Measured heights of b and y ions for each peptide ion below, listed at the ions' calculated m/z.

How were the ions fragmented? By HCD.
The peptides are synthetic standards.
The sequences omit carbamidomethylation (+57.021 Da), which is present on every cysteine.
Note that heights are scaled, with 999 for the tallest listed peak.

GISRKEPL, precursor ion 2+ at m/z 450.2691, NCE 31
(132.102 100) = y1;(171.113 80) = b2;(229.155 999) = y2;
(258.145 20) = b3;(336.195 120) = b6^2;(365.216 50) = y6^2;
(384.722 250) = b7^2;(414.246 80) = b4;(421.758 30) = y7^2;
(486.292 20) = y4;(542.341 250) = b5;(642.393 20) = y5;
(671.383 849) = b6;(729.425 460) = y6

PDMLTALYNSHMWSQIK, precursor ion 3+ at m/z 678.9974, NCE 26
(147.113 71) = y1;(213.087 500) = b2;(260.197 36) = y2;
(344.127 392) = b3;(457.212 178) = b4;(475.287 71) = y4;
(558.259 71) = b5;(565.774 36) = y9^2;(622.292 36) = b11^2;
(629.296 71) = b6;(647.306 178) = y10^2;(661.367 107) = y5;
(703.848 178) = y11^2;(739.366 357) = y12^2;(742.380 36) = b7;
(789.890 999) = y13^2;(792.407 107) = y6;(846.432 428) = y14^2;
(911.953 500) = y15^2;(929.466 36) = y7;(969.466 392) = y16^2;
(1016.498 36) = y8;(1130.541 71) = y9;(1293.604 71) = y10

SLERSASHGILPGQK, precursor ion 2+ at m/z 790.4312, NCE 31
(429.246 999) = y4;(463.228 222) = b9^2;(519.770 111) = b10^2;
(542.330 111) = y5;(576.312 111) = b11^2;(1038.533 222) = b10;
(1151.617 666) = b11

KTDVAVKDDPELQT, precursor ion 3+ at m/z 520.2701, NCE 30
(120.066 589) = y1;(173.092 190) = b3^2;(230.150 40) = b2;
(248.124 110) = y2;(258.145 20) = b5^2;(345.177 60) = b3;
(444.245 130) = b4;(486.753 300) = b9^2;(490.251 40) = y4;
(515.282 120) = b5;(535.280 120) = b10^2;(599.801 999) = b11^2;
(614.351 380) = b6;(656.343 410) = b12^2;(720.372 150) = b13^2;
(742.446 30) = b7;(857.473 30) = b8;(972.500 140) = b9

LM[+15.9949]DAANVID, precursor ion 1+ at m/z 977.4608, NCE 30
(247.129 110) = y2;(261.127 320) = b2;(376.154 719) = b3;
(447.191 699) = b4;(518.228 539) = b5;(632.271 669) = b6;
(731.339 999) = b7;(844.423 180) = b8

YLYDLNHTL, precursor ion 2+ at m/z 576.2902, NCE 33
(132.102 120) = y1;(233.150 40) = y2;(277.155 609) = b2;
(370.208 370) = y3;(438.217 30) = y7^2;(440.218 60) = b3;
(484.251 160) = y4;(597.336 190) = y5;(712.362 370) = y6;
(875.426 999) = y7;(988.510 210) = y8

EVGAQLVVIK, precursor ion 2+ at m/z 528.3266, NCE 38
(147.113 937) = y1;(229.118 219) = b2;(260.197 999) = y2;
(286.140 94) = b3;(359.265 968) = y3;(458.334 593) = y4;
(571.418 593) = y5;(699.476 312) = y6;(770.513 94) = y7;
(827.535 593) = y8

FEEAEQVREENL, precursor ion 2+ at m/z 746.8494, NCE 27
(132.102 60) = y1;(246.145 280) = y2;(277.118 999) = b2;
(375.187 50) = y3;(406.161 430) = b3;(477.198 220) = b4;
(504.230 30) = y4;(606.241 70) = b5;(660.331 579) = y5;
(673.315 90) = y11^2;(681.302 150) = b11^2;(734.299 90) = b6;
(759.400 280) = y6;(833.368 90) = b7;(887.458 430) = y7;
(989.469 100) = b8;(1016.501 400) = y8;(1087.538 410) = y9;
(1216.580 509) = y10;(1247.554 250) = b10

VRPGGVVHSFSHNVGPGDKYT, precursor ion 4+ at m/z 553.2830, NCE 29
(120.066 140) = y1;(256.177 30) = b2;(283.129 90) = y2;
(340.666 110) = y6^2;(369.177 10) = y7^2;(401.738 120) = b8^2;
(411.224 40) = y3;(420.891 170) = b12^3;(445.254 60) = b9^2;
(458.906 999) = b13^3;(467.272 20) = b5;(491.928 220) = b14^3;
(510.936 240) = b15^3;(515.908 40) = y14^3;(518.788 20) = b10^2;
(548.930 20) = y15^3;(562.304 100) = b11^2;(566.341 140) = b6;
(583.272 30) = y5;(600.636 90) = b18^3;(600.960 80) = y17^3;
(630.833 190) = b12^2;(643.334 100) = b19^3;(652.318 30) = y19^3;
(661.312 10) = y12^2;(665.409 200) = b7;(680.325 170) = y6;
(687.855 250) = b13^2;(697.689 30) = b20^3;(704.828 70) = y13^2;
(737.346 370) = y7;(765.900 90) = b15^2;(773.358 30) = y14^2;
(802.468 20) = b8;(836.415 50) = y8;(900.450 50) = b18^2;
(900.937 40) = y17^2;(1036.569 10) = b10;(1123.601 20) = b11

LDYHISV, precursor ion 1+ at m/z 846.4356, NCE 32
(229.118 20) = b2;(392.182 20) = b3;(455.261 120) = y4;
(529.241 999) = b4;(618.325 80) = y5;(642.325 360) = b5;
(729.357 80) = b6;(733.352 10) = y6

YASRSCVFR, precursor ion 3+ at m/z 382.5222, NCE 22
(175.119 10) = y1;(235.108 50) = b2;(322.187 20) = y2;
(412.713 10) = y6^2;(421.256 10) = y3;(456.229 699) = y7^2;
(491.748 999) = y8^2